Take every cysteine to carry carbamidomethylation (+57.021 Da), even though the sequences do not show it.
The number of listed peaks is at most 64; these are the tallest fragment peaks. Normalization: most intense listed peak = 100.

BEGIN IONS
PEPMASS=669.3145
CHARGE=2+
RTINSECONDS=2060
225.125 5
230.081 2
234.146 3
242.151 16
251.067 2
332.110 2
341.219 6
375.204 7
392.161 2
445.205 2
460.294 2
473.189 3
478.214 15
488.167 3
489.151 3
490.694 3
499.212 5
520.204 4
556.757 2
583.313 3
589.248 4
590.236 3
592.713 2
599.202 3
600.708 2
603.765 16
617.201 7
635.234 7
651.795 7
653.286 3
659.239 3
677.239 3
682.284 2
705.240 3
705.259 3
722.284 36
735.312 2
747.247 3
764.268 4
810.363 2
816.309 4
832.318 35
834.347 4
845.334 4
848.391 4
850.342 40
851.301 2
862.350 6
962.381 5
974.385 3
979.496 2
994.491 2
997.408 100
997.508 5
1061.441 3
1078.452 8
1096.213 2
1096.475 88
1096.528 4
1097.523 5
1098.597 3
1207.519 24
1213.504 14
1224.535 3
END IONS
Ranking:
1. LQVFQDEDESK 0.99
Modifications: none | Formula: C57H88N14O23 | Error: -0.2 ppm | Matched intensity: 68% | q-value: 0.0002
Matched peaks:
ion	m/z
b2-NH3	225.125
y2	234.146
b2	242.151
int(DES)	332.110
b3	341.219
int(QVF)	375.204
y4	478.214
y8-NH3++	490.694
y8++	499.212
int(FQDE)	520.204
y5-H2O	589.248
y5-NH3	590.236
y10-H2O++	603.765
y6-NH3	705.259
y6	722.284
y7	850.342
y8	997.408
y9-H2O	1078.452
y9	1096.475
y10-NH3	1207.519
y10	1224.535

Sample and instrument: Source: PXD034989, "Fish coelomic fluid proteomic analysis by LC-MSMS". The proteins underwent trypsin digestion. What were the spectra measured on? timsTOF Pro.